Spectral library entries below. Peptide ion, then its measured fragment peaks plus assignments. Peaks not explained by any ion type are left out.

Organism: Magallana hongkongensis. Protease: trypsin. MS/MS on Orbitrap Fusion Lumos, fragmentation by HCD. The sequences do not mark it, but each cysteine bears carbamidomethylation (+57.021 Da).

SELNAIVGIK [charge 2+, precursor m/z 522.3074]
"129.102","12" y1-H2O
"147.113","13" y1
"189.087","71" a2
"217.082","100" b2
"228.134","10" LN internal
"299.171","13" LNA internal
"317.218","29" y3
"330.165","7" b3
"416.287","31" y4
"529.370","23" y5
"600.407","35" y6
"714.449","78" y7
"827.533","88" y8
Confidence: 0.99